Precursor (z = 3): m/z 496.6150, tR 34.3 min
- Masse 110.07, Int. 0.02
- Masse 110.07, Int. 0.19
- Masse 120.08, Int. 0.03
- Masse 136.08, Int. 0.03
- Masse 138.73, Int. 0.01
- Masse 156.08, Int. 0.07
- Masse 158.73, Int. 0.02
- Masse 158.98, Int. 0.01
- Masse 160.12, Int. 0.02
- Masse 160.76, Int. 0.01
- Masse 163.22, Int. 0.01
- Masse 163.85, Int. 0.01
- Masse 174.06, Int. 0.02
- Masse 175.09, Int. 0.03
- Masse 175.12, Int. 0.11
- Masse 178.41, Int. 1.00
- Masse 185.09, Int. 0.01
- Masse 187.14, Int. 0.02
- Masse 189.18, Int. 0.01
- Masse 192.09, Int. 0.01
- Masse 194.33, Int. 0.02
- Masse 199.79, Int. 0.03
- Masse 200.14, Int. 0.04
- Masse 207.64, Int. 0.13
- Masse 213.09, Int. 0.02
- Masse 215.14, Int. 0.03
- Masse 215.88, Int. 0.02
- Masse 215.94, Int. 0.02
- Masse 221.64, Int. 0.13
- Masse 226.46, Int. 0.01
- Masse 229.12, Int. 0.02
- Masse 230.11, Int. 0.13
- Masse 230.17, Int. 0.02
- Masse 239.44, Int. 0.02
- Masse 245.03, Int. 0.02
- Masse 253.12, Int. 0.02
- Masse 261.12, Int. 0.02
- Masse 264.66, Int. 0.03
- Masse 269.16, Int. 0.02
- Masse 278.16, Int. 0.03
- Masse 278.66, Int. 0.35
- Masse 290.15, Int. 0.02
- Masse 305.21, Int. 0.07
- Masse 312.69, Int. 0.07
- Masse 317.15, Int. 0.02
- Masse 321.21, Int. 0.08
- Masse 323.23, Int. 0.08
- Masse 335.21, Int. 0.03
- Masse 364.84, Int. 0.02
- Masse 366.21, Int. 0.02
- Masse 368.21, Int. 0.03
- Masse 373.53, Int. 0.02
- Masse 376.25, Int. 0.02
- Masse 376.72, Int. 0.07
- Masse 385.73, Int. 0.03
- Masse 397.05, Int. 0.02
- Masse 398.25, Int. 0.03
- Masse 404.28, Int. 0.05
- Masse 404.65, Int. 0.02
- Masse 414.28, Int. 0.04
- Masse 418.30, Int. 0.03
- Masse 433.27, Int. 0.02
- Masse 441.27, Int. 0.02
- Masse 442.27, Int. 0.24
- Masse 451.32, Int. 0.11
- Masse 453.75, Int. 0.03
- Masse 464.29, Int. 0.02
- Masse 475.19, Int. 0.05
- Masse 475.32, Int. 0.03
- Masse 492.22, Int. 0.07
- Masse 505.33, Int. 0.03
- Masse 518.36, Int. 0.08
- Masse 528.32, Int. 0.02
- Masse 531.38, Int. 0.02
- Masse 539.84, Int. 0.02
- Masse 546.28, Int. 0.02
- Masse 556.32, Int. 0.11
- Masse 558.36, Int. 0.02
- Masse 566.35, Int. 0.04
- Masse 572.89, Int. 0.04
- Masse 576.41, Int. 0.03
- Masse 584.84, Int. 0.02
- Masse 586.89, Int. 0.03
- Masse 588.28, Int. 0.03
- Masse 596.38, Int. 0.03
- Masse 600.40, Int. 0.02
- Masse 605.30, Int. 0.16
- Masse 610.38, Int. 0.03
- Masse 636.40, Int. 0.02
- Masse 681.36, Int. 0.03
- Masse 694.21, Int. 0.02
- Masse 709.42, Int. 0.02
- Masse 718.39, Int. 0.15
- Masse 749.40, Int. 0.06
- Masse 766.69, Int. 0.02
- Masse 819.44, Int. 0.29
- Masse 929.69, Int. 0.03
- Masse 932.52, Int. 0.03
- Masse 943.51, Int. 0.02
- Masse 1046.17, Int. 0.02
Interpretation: (tmtpro)-HNITLLW(ox)DR (good)
Modifications: a TMTpro tag on the N-terminus and oxidation on W7
Molecular formula: C61[13C]7H107N17[15N]2O18
Intensity explained: 40%
Bond coverage: 8 of 8
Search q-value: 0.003
Protein: Mitochondrial disaggregase (CLPB, Q9H078)
Protein's organism: Homo sapiens
Precursor neutral mass: 1486.823 Da
Residues the ladder does not order: none
Assigned peaks: 278.66 is b2(2+) | 819.44 is y6 | 442.27 is b1 | 110.07 is immonium H | 605.30 is y4 | 718.39 is y5 | 221.64 is b1(2+) | 175.12 is y1 | 556.32 is b2 | 305.21 is tag ion | 492.22 is y3 | 376.72 is b4-18(2+) | 475.19 is y3-17 | 414.28 is a1 | 932.52 is y7 | 588.28 is y4-17 | 385.73 is b4(2+) | 335.21 is b3(2+) | 528.32 is a2 | 290.15 is y2 | 433.27 is b5-18(2+)

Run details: The sample analysed here came from Homo sapiens. Recorded for this sample: strain: HCT116; material: cell lysate; extract: soluble fraction after 48-58 °C heat gradient; multiplexed treatments: water control, O-acetyl-ADP-ribose, ADP-ribose, nicotinamide, NAD, AMP (1 mM each). Protein digestion was performed with trypsin. Spectra from Orbitrap Fusion Lumos, fragmentation method HCD.